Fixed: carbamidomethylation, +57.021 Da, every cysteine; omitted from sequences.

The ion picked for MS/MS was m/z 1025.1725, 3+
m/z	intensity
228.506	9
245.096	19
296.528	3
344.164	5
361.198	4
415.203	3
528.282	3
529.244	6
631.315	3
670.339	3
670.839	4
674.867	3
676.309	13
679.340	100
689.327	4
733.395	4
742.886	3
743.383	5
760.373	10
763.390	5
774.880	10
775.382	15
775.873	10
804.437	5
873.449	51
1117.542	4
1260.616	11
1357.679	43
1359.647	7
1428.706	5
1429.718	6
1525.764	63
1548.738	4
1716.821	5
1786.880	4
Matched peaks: y2 (361.20), y6 (733.40), y7 (804.44), y11 (1260.62), y12 (1357.68), y12(2+) (679.34), y13 (1428.71), y14 (1525.76), y14(2+) (763.39), y16 (1786.88), b6 (689.33), b7 (760.37), b8 (873.45), b10 (1117.54), b14 (1548.74), b14(2+) (774.88), b16 (1716.82), y12-H2O(2+) (670.34), y12-NH3(2+) (670.84), int PM(ox) (245.10), int PM(ox)V (344.16), int PM(ox)VA (415.20), int PM(ox)VAN (529.24), int PM(ox)VANF (676.31), b14(2+)+i (775.38), y13+i (1429.72)
Assignment: (carb)-KGMDTLALPM(ox)VANFPAPPTEEASTAIWR
Confidence in the match: 30%

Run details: Taxon: Caulobacter vibrioides. Formaldehyde-crosslinked cells grown in M2G with xylose were lysed (French press, Triton X-100), anti-FLAG magnetic bead pull-down, on-bead trypsin digestion, C18 cleanup, LC-MS/MS on Q Exactive Plus. Sample details: strain: NA1000 derivative; material: cells; extract: anti-FLAG co-immunoprecipitation after formaldehyde crosslinking. Proteolytic enzyme: trypsin. These are HCD spectra acquired on Q Exactive Plus.